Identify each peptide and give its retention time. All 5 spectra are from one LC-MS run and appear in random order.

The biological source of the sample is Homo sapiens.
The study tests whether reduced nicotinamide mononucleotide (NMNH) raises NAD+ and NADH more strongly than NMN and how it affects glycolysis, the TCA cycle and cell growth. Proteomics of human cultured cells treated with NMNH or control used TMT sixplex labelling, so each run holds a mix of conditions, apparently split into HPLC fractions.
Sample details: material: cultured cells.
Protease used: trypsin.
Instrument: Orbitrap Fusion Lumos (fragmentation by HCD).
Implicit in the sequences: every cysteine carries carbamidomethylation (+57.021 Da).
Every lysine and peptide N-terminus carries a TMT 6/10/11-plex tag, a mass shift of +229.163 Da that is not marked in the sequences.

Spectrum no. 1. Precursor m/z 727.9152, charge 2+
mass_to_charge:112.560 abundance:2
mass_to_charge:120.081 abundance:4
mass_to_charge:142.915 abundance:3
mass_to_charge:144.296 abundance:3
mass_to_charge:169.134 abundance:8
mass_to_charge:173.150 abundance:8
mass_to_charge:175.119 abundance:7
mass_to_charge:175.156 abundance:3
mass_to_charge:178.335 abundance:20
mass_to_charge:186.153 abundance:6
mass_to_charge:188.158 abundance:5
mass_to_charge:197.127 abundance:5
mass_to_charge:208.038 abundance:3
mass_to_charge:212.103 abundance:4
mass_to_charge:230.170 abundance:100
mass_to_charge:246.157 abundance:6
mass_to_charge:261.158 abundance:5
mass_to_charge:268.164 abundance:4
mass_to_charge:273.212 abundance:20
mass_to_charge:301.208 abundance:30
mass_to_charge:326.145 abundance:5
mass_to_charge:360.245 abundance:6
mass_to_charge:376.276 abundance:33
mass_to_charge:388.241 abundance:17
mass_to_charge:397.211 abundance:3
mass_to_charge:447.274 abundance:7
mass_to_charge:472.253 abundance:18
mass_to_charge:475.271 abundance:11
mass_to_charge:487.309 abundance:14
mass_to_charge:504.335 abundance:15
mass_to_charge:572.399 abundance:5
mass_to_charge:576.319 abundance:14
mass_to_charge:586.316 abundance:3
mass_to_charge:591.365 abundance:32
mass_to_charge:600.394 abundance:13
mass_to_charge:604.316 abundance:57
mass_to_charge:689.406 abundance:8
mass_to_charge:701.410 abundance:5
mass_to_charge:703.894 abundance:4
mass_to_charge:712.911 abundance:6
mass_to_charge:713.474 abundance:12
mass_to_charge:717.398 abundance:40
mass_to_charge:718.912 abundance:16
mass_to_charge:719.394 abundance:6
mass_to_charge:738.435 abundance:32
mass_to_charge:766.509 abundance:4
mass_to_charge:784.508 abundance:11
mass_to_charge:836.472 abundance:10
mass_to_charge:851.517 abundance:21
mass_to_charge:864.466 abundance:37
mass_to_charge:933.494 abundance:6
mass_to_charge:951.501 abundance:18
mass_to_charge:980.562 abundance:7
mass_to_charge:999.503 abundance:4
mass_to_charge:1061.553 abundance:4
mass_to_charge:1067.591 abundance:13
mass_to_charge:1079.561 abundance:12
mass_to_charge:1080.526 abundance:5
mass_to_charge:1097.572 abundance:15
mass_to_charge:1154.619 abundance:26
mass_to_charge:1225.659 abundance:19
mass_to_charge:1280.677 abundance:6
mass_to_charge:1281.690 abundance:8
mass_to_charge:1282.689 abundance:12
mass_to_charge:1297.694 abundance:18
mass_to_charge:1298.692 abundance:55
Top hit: ASSELFSQK (99%)
Annotation: imm. F at 120.081 | whole tag at 230.170 | internal-LF at 261.158 | a1 at 273.212 | b1 at 301.208 | a2 at 360.245 | y1 at 376.276 | b2 at 388.241 | a3 at 447.274 | b3 at 475.271 | y2-NH3 at 487.309 | y2 at 504.335 | a4 at 576.319 | y3 at 591.365 | b4 at 604.316 | a5 at 689.406 | b5 at 717.398 | parent-H2O 2+ at 718.912 | parent-NH3 2+ at 719.394 | y4 at 738.435 | a6 at 836.472 | y5 at 851.517 | b6 at 864.466 | b7-H2O at 933.494 | b7 at 951.501 | y6 at 980.562 | b8-H2O at 1061.553 | y7 at 1067.591 | b8 at 1079.561 | y8 at 1154.619
RT: 44.3 min

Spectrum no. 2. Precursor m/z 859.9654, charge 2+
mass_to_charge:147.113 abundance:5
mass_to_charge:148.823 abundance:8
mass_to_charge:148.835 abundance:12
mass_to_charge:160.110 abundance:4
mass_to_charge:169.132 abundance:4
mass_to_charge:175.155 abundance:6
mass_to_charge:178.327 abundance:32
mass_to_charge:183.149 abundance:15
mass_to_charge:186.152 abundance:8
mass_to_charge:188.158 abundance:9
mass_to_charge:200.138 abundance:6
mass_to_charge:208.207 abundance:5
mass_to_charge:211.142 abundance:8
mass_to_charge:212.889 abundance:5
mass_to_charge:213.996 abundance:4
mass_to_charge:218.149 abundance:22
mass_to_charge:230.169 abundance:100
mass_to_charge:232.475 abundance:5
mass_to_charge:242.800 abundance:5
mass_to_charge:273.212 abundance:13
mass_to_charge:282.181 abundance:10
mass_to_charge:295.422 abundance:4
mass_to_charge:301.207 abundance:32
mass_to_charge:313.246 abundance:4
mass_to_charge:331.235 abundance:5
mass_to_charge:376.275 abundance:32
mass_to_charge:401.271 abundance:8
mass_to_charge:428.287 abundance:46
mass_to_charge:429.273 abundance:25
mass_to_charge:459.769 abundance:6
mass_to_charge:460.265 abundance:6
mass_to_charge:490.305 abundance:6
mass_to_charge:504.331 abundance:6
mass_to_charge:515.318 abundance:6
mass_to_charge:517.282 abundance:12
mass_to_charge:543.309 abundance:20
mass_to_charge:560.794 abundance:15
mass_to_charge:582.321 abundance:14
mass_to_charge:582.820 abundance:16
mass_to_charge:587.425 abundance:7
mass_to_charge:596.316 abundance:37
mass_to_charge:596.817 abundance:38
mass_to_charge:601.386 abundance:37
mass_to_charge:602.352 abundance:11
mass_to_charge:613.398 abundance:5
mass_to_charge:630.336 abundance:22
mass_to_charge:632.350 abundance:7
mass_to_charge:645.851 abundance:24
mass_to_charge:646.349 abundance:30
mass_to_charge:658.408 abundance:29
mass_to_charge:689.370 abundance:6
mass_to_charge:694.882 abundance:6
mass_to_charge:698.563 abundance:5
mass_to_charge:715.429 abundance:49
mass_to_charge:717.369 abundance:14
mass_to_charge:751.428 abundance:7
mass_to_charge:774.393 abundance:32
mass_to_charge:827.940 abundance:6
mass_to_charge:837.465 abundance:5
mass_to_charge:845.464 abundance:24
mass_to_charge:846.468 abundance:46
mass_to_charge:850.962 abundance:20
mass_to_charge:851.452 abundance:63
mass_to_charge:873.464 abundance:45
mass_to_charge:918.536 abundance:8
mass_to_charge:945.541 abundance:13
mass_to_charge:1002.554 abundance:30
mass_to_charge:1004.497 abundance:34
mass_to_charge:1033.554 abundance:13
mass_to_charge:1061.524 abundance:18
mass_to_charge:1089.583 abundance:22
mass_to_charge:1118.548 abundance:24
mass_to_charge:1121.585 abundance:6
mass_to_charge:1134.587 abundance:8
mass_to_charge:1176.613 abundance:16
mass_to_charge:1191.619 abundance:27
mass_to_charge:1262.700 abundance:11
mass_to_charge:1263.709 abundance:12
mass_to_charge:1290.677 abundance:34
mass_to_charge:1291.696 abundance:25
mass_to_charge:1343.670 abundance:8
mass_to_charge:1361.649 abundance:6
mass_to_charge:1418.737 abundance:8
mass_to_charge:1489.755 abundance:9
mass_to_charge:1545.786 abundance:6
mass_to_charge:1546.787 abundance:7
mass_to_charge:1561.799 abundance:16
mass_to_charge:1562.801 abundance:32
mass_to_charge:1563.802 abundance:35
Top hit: AQNSSGVMGGPQK (99%)
Annotation: whole tag at 230.169 | a1 at 273.212 | b1 at 301.207 | y1 at 376.275 | a2 at 401.271 | b2 at 429.273 | y2 at 504.331 | a3 at 515.318 | b3 at 543.309 | y3 at 601.386 | b4 at 630.336 | y4 at 658.408 | y5 at 715.429 | b5 at 717.369 | b6 at 774.393 | a7 at 845.464 | y6 at 846.468 | parent-H2O 2+ at 850.962 | parent-NH3 2+ at 851.452 | b7 at 873.464 | y7 at 945.541 | y8 at 1002.554 | b8 at 1004.497 | b9 at 1061.524 | y9 at 1089.583 | b10 at 1118.548 | y10 at 1176.613 | y11 at 1290.677 | b12 at 1343.670 | y12 at 1418.737
RT: 32.1 min

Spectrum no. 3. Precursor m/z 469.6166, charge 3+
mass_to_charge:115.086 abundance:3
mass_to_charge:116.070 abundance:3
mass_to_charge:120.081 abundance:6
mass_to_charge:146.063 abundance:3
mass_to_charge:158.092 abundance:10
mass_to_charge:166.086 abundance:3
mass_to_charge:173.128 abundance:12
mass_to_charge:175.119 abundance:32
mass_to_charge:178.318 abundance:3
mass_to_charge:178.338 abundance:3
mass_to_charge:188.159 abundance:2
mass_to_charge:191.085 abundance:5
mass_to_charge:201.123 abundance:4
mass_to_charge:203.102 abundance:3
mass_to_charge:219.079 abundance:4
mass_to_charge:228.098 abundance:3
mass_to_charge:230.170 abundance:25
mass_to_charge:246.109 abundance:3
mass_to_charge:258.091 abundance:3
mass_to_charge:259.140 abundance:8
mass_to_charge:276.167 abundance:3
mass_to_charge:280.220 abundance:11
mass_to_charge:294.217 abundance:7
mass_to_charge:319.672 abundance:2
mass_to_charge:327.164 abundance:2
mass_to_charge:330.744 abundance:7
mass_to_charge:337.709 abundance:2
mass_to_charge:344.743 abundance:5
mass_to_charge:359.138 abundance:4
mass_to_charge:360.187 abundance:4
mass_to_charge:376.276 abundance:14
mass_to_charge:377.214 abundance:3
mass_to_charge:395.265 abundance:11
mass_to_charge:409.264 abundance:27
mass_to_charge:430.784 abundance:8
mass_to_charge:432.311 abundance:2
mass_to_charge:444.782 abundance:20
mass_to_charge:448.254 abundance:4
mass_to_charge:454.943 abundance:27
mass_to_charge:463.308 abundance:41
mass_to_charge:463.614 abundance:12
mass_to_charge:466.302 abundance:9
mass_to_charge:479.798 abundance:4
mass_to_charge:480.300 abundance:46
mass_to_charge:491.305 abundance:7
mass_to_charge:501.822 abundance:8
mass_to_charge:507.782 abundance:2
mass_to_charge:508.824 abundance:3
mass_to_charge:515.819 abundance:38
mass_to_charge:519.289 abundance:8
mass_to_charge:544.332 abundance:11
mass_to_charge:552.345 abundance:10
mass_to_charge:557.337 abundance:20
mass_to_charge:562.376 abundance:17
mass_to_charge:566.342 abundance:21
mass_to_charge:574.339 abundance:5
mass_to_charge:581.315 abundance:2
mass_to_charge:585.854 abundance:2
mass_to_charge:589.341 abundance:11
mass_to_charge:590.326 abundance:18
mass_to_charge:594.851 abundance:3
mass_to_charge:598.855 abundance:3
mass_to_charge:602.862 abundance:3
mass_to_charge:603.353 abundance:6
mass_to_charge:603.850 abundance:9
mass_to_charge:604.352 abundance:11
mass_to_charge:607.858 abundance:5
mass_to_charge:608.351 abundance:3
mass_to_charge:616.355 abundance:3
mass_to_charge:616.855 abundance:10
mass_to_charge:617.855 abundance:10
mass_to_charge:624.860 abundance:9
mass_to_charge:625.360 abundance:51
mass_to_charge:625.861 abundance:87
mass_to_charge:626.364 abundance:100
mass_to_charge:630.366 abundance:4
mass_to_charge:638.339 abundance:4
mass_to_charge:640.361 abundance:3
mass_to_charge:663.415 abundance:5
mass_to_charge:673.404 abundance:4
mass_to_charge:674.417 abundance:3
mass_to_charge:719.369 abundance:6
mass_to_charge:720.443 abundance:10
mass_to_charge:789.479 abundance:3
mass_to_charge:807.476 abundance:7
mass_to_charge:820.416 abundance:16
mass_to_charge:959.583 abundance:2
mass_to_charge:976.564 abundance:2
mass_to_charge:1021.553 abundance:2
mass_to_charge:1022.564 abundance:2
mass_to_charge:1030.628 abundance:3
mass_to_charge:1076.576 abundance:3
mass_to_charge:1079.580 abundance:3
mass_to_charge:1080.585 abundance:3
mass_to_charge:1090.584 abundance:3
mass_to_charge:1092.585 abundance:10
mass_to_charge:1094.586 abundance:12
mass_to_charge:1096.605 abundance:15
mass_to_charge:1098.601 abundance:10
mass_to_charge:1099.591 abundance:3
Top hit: KTEAAATTR (99%)
Annotation: y1-NH3 at 158.092 | y1 at 175.119 | whole tag at 230.170 | y2-NH3 at 259.140 | y2 at 276.167 | b1 2+ at 294.217 | b2 2+ at 344.743 | y7 2+ at 360.187 | y3 at 377.214 | b3 2+ at 409.264 | b4 2+ at 444.782 | y4 at 448.254 | parent-H2O 3+ at 463.614 | b5 2+ at 480.300 | b6 2+ at 515.819 | y5 at 519.289 | b7-H2O 2+ at 557.337 | b7 2+ at 566.342 | y6 at 590.326 | b8-H2O 2+ at 607.858 | b8-NH3 2+ at 608.351 | y7 at 719.369 | y8 at 820.416 | b6 at 1030.628
RT: 19.8 min

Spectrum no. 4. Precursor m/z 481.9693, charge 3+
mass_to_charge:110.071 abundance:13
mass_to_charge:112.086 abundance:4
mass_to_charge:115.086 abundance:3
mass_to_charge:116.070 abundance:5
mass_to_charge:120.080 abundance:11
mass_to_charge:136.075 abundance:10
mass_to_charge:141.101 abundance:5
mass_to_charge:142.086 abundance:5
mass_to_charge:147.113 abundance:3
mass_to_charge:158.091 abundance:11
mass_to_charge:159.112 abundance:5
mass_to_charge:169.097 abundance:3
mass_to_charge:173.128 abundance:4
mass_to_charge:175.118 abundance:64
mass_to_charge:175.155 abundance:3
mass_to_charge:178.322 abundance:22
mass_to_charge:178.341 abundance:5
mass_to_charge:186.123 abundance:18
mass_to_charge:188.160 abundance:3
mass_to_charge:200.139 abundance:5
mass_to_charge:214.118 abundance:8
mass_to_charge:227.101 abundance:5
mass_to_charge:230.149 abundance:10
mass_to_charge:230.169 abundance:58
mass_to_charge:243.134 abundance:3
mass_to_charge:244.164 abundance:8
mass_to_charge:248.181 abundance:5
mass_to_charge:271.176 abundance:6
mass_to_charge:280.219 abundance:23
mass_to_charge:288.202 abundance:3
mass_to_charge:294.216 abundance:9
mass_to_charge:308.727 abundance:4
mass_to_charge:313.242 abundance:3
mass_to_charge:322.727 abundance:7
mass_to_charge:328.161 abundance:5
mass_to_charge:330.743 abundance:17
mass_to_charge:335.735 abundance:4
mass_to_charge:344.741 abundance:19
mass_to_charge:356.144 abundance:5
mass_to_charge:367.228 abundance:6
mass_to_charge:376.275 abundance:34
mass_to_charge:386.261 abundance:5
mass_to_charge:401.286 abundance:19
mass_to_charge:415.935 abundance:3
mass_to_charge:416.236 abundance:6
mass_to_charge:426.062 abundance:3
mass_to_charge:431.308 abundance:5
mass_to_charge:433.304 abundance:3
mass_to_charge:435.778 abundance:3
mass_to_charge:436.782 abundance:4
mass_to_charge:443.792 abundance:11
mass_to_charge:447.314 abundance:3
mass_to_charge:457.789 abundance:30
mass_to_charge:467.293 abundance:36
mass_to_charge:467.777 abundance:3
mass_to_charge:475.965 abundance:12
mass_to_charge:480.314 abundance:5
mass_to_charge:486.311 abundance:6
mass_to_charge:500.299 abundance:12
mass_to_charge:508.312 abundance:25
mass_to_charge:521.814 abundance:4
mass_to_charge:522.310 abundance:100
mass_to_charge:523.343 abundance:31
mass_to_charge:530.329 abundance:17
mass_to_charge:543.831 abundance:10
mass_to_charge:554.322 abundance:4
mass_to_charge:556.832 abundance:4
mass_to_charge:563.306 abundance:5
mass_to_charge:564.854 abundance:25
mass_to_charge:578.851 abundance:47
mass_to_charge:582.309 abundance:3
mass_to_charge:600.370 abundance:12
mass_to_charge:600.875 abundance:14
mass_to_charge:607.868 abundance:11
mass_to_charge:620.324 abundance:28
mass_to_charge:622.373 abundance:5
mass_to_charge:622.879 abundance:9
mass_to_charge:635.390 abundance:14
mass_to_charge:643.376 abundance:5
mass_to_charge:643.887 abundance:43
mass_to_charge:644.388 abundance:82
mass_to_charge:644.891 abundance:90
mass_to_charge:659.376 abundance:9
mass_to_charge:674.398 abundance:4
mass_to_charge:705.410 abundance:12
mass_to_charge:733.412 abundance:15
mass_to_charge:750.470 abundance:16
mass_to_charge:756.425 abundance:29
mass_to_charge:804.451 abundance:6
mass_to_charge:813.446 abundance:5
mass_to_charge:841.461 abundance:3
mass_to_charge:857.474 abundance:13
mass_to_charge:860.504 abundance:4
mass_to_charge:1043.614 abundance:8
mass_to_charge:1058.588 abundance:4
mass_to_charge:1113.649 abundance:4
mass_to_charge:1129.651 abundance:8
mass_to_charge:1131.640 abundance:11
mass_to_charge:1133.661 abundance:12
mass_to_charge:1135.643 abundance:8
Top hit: KTPEELLR (99%)
Annotation: imm. R-NH3 at 112.086 | y1-NH3 at 158.091 | y1 at 175.118 | whole tag at 230.169 | y2-NH3 at 271.176 | y2 at 288.202 | b1 2+ at 294.216 | b2-H2O 2+ at 335.735 | b2 2+ at 344.741 | internal-PEE at 356.144 | y3 at 401.286 | b4 2+ at 457.789 | parent-H2O 3+ at 475.965 | b5 2+ at 522.310 | y4 at 530.329 | b6 2+ at 578.851 | internal-PEELL at 582.309 | b7 2+ at 635.390 | y5 at 659.376 | y6 at 756.425 | y7 at 857.474 | b5 at 1043.614
RT: 38.8 min

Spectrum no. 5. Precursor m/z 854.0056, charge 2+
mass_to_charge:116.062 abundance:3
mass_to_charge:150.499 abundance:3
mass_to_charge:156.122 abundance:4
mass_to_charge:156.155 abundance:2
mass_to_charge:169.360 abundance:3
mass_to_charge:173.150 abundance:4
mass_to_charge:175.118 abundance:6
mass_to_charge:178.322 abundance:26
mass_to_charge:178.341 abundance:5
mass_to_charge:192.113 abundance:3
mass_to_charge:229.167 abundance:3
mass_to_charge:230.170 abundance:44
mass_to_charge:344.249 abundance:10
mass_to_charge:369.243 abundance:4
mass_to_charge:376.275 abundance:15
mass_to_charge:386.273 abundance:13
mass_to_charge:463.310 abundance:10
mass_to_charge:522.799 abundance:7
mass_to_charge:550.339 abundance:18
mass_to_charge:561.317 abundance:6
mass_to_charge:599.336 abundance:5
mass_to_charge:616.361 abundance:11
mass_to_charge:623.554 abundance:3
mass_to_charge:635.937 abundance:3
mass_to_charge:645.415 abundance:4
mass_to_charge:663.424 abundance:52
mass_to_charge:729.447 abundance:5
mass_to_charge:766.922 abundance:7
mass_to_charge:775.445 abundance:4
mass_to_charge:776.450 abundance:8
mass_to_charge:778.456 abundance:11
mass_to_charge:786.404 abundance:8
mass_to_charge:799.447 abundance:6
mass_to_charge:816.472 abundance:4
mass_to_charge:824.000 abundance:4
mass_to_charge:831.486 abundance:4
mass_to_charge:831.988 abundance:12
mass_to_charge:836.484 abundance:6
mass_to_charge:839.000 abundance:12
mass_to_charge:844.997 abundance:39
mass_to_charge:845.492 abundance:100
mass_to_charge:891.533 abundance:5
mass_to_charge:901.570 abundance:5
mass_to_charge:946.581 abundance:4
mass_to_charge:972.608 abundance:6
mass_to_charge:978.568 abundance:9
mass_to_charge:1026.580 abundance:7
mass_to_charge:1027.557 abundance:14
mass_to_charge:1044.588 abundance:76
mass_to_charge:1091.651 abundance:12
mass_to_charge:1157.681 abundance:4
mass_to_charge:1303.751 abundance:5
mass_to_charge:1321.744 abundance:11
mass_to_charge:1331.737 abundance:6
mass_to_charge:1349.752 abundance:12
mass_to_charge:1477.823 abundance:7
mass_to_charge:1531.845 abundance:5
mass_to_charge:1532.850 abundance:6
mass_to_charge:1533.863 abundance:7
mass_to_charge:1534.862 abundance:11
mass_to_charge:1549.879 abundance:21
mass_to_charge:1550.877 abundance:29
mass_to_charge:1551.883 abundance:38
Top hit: RTELSIDISSK (99%)
Annotation: whole tag at 230.170 | y1 at 376.275 | b1 at 386.273 | y2 at 463.310 | b7 2+ at 522.799 | y3 at 550.339 | b3-NH3 at 599.336 | b3 at 616.361 | y4-H2O at 645.415 | y4 at 663.424 | b4 at 729.447 | y5 at 778.456 | b5-NH3 at 799.447 | b5 at 816.472 | parent-H2O 2+ at 844.997 | parent-NH3 2+ at 845.492 | y6 at 891.533 | y7 at 978.568 | b7-H2O at 1026.580 | b7-NH3 at 1027.557 | b7 at 1044.588 | y8 at 1091.651 | b8 at 1157.681 | a10 at 1303.751 | y10 at 1321.744 | b10 at 1331.737
RT: 45.5 min